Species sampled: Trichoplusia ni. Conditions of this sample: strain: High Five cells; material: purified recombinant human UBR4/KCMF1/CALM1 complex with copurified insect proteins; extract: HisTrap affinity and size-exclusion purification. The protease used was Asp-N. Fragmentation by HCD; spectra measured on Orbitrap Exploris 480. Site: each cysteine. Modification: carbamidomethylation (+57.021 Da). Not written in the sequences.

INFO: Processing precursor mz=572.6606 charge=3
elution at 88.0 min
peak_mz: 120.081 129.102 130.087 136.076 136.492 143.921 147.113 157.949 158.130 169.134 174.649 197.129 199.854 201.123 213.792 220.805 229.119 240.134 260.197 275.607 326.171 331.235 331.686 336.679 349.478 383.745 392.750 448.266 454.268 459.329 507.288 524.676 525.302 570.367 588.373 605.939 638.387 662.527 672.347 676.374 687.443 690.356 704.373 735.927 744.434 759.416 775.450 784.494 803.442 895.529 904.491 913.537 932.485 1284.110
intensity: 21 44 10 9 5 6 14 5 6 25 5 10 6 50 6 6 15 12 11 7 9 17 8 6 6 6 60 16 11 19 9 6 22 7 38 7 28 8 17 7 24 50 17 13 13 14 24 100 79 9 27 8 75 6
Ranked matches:
1. DLFRGTLEPVEKALK (prob. 99%)
Mods: none; Formula: C78H130N20O23; Theoretical neutral mass: 1714.9618 Da; Matched intensity: 85%; Precursor neutral mass: 1714.960 Da; Residues whose order the peaks leave open: D1-L2, F3-T6
Assignments: immonium F = 120.081, y1-H2O = 129.102, y1-NH3 = 130.087, y1 = 147.113, internal-PV-CO = 169.134, internal-PV = 197.129, a2 = 201.123, b2 = 229.119, y2 = 260.197, internal-EPV = 326.171, y3 = 331.235, b6-H2O 2+ = 336.679, y7-H2O 2+ = 383.745, y7 2+ = 392.750, y8-H2O 2+ = 448.266, internal-PVEK = 454.268, y4 = 459.329, internal-PVEKA = 525.302, y5-H2O = 570.367, y5 = 588.373, internal-PVEKAL = 638.387, b6-H2O = 672.347, y6 = 687.443, b6 = 690.356, y13-NH3 2+ = 735.927, y13 2+ = 744.434, a7 = 775.450, y7 = 784.494, b7 = 803.442, y8-H2O = 895.529, a8 = 904.491, y8 = 913.537, b8 = 932.485